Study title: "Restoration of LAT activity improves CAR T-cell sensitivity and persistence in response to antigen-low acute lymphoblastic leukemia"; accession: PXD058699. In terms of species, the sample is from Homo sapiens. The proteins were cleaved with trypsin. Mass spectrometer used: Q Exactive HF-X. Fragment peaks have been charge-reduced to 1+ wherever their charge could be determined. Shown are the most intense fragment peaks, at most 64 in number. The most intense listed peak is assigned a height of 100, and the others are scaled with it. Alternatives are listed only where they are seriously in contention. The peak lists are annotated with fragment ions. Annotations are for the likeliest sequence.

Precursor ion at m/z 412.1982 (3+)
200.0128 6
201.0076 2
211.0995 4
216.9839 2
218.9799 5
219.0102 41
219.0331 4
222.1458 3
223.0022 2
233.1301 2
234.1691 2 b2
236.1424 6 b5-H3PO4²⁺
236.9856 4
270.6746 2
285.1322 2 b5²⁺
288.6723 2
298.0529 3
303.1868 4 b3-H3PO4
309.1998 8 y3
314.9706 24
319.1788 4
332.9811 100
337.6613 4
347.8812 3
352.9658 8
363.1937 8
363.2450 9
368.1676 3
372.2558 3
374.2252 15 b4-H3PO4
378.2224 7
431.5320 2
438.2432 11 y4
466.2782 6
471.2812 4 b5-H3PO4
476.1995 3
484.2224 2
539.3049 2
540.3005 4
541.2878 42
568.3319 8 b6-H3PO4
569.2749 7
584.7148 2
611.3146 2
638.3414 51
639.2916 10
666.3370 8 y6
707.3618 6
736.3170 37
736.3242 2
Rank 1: AR[+6.0201]S[+79.9663]APPMEGAR[+6.0201]
Estimated confidence: very strong, 99%
PTMs: a heavy SILAC label on R2, phosphorylation on S3 and a heavy SILAC label on R11 | Elemental formula: C34[13C]12H80N17O18PS | Calculated mass: 1233.5728 Da | Error: -0.0 ppm | Share of listed intensity explained: 14% | Bonds covered: 4 of 10 | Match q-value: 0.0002 | Source protein: Prostate tumor-overexpressed gene 1 protein (PTOV1, Q86YD1) | Observed mass: 1233.573 Da